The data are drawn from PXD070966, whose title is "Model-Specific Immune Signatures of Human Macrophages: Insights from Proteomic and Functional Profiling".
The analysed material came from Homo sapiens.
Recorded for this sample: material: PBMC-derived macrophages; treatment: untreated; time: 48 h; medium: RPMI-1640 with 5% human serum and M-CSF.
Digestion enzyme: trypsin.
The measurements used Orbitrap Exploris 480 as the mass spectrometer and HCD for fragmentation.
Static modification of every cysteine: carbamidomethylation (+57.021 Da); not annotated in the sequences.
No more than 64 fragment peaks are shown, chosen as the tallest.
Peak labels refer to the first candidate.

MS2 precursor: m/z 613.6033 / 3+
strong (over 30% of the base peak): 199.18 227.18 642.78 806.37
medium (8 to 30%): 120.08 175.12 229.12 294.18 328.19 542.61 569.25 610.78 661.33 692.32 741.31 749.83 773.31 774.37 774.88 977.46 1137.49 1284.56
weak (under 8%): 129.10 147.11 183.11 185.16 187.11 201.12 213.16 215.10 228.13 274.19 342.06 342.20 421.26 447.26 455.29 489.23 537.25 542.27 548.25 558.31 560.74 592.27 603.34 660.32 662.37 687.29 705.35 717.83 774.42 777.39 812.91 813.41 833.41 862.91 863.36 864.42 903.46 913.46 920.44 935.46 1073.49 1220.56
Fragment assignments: y1 = 147.11, y2 = 294.18, y15++ = 863.36, b2 = 228.13, b7 = 806.37, y1-H2O = 129.10, prec-CH4SO+++ = 592.27, F immonium = 120.08
Call: LNLEAINYM(ox)AADGDFK with a calcium ion in place of two protons (+37.947 Da); the site is not settled
Conf.: possible, 40%